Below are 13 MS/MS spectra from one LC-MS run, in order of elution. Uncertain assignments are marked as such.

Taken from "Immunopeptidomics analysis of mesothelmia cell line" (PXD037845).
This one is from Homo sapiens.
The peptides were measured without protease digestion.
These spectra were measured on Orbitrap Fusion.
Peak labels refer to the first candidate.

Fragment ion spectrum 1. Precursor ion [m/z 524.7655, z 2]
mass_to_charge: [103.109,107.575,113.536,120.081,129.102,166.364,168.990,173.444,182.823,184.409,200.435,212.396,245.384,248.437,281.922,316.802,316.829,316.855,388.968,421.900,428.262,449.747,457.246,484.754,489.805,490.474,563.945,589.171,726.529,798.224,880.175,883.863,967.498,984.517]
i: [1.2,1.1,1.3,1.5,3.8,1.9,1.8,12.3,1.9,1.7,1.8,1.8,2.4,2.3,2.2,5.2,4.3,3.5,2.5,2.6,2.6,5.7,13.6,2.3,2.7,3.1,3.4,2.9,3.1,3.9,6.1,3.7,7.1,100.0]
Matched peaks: -
Putative IDs: no reliable match

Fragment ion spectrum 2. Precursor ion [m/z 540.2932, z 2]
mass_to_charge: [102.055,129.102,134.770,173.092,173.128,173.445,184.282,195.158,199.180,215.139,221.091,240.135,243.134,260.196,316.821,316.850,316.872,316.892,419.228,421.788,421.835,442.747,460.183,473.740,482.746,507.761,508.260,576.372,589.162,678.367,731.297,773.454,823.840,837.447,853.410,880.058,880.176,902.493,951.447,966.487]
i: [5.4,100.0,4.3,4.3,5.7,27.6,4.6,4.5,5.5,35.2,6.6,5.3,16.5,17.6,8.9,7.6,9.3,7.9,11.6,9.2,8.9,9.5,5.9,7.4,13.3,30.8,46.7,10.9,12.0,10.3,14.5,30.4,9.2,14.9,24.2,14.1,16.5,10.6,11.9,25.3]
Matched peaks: 260.196 y2+ | 576.372 y5+ | 837.447 y7+ | 419.228 y7++ | 966.487 y8+ | 243.134 b2+ | 773.454 y7-CH4SO+ | 902.493 y8-CH4SO+ | 215.139 a2+ | 102.055 Imm-E
Putative IDs:
1. IENM[Oxidation]STKKL, 85%
2. other, 15%
Mods: oxidation on M4

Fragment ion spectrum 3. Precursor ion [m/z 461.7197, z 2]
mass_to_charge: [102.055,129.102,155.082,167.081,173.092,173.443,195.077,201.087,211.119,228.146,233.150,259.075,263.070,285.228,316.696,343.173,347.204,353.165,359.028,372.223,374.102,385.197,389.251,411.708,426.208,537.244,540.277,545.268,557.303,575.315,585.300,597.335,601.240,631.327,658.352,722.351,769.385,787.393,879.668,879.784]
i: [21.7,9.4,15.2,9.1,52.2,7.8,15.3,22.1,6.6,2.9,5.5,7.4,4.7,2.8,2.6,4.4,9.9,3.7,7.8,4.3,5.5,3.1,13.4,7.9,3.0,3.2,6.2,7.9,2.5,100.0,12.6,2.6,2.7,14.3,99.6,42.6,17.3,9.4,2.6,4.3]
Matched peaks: 233.150 y2+ | 389.251 y3+ | 575.315 y5+ | 722.351 y6+ | 201.087 b2+ | 372.223 y3-NH3+ | 557.303 y5-H2O+ | 658.352 y6-CH4SO+ | 353.165 y6-NH3++ | 787.393 y7-CH4SO+ | 173.092 a2+ | 228.146 int AR | 263.070 int M[Oxidation]D | 343.173 int DAR | 102.055 Imm-E
Putative IDs:
1. AEM[Oxidation]DARTI, 95%
Mods: oxidation on M3

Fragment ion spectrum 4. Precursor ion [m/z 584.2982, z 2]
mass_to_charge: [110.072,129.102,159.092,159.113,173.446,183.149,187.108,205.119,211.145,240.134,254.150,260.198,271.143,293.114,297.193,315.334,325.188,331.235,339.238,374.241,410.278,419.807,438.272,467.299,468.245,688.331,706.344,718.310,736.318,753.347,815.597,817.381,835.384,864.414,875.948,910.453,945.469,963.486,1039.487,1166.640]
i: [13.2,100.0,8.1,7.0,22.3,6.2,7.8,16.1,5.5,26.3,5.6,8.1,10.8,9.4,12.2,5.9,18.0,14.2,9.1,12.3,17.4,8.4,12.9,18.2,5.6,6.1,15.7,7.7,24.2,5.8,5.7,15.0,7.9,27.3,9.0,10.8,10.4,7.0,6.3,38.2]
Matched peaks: 205.119 y2+ | 910.453 y8+ | 1039.487 y9+ | 736.318 b6+ | 864.414 b7+ | 963.486 b8+ | 187.108 y2-H2O+ | 240.134 b2-H2O+ | 718.310 b6-H2O+ | 945.469 b8-H2O+
Putative IDs:
1. KEYEGEKVSV, 98%
Mods: none

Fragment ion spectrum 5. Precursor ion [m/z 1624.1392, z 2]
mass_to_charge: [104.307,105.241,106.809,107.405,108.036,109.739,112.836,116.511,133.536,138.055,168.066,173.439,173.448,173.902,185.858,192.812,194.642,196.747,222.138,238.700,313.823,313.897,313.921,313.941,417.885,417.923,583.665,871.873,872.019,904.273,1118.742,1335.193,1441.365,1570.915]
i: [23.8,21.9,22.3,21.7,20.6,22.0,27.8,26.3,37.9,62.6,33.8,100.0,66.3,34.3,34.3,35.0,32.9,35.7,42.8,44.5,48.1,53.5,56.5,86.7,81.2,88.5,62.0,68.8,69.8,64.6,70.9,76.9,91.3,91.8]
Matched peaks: -
Putative IDs: unknown

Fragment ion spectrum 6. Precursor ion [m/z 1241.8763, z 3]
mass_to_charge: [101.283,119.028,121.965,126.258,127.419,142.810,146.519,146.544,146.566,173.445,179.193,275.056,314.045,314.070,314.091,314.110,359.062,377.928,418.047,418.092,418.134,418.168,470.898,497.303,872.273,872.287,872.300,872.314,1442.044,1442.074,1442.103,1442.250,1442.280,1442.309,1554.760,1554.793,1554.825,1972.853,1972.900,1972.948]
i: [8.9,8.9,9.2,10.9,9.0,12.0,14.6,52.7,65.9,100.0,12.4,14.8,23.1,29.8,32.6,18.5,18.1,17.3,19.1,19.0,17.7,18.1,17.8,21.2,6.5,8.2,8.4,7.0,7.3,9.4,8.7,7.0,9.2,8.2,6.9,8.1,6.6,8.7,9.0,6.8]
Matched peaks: -
Putative IDs: unknown

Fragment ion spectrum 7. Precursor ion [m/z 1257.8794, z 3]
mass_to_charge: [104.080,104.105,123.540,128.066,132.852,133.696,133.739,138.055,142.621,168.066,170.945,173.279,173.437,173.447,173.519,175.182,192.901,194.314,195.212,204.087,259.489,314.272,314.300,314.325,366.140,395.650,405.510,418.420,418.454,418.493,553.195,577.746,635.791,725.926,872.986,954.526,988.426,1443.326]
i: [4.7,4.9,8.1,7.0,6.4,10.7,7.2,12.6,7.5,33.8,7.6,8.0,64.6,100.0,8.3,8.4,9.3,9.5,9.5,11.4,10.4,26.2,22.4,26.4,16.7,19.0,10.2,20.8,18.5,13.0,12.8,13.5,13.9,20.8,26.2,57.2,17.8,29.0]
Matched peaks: -
Putative IDs: none found

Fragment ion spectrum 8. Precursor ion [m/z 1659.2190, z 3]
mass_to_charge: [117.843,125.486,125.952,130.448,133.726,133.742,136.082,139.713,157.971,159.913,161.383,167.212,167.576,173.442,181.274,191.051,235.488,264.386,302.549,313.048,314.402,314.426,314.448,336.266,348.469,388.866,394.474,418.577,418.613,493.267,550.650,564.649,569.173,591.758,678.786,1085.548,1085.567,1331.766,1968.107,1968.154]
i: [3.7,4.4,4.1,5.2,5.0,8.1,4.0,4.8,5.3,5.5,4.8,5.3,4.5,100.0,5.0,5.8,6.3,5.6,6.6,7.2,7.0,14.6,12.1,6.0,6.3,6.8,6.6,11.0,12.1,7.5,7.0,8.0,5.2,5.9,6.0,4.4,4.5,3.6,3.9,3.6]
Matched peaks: -
Putative IDs: no confident match

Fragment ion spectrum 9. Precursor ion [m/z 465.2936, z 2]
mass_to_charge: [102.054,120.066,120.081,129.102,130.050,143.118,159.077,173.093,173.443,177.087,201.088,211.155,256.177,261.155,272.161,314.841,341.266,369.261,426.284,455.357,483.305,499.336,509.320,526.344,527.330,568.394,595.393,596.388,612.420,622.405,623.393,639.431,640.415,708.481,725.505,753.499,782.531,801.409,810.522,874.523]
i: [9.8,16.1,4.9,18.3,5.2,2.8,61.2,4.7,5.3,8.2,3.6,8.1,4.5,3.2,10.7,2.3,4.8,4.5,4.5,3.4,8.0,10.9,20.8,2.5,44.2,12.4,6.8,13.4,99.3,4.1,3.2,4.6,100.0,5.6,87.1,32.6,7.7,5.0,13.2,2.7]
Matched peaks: 120.066 y1+ | 177.087 y2+ | 256.177 b2+ | 369.261 b3+ | 426.284 b4+ | 527.330 b5+ | 640.415 b6+ | 753.499 b7+ | 810.522 b8+ | 102.054 y1-H2O+ | 159.077 y2-H2O+ | 272.161 y3-H2O+ | 509.320 b5-H2O+ | 622.405 b6-H2O+ | 623.393 b6-NH3+ | 341.266 a3+ | 499.336 a5+ | 612.420 a6+ | 725.505 a7+ | 782.531 a8+
Putative IDs:
1. RVIGTLLGT, 98%
Mods: none

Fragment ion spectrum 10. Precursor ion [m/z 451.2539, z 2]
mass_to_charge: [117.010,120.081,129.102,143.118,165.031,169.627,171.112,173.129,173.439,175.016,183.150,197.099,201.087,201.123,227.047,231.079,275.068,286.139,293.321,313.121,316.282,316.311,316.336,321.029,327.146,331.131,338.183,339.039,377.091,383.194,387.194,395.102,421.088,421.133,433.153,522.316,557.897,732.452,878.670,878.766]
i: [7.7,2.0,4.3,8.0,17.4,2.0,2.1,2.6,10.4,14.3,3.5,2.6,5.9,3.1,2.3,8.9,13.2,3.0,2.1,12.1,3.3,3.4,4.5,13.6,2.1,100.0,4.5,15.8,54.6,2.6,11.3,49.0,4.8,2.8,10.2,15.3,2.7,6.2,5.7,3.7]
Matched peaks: -
Putative IDs: not identified

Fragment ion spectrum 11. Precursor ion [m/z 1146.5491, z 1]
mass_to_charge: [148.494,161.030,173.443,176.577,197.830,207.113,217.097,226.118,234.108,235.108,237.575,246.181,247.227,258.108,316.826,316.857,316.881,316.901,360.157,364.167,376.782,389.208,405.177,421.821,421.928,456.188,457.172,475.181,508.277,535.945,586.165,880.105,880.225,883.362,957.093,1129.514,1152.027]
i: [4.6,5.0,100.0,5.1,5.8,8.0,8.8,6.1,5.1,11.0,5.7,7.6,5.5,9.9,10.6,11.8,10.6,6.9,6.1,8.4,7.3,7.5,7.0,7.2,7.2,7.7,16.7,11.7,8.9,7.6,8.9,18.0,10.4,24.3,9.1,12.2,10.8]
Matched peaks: 246.181 y2+ | 508.277 y4+ | 258.108 b2+ | 405.177 b3+ | 475.181 b4-NH3+ | 883.362 b7-H2O+ | 1129.514 precursor-NH3+
Putative IDs:
1. QEFSFFDKV, 95%
Mods: none

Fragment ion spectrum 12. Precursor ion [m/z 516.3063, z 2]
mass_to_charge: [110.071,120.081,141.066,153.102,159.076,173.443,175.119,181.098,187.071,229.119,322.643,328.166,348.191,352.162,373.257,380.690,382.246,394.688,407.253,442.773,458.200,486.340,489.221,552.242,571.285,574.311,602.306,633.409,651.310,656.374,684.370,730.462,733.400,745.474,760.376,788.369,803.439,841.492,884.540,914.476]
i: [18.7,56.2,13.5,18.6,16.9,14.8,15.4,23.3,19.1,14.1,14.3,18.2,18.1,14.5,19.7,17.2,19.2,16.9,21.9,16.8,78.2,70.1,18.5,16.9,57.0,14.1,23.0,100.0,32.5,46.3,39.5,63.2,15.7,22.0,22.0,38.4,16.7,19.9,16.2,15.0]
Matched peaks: -
Putative IDs: no confident match
Several fragments fit a peptide of similar m/z: GEIDHVHIL (2+), giving 187.071 b2+ | 382.246 y3+ | 552.242 b5+ | 651.310 b6+ | 733.400 y6+ | 788.369 b7+

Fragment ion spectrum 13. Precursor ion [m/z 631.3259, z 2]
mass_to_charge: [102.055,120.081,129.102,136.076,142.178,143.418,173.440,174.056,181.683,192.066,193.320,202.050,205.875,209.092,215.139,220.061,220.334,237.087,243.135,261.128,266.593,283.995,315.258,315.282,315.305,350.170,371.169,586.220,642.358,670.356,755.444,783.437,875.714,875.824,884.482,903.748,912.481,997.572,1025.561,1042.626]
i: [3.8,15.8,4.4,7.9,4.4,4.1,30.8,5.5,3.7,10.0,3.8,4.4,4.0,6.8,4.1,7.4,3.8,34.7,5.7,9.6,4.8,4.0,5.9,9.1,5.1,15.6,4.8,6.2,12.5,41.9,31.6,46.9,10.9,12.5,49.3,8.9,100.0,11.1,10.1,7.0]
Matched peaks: -
Putative IDs: unassigned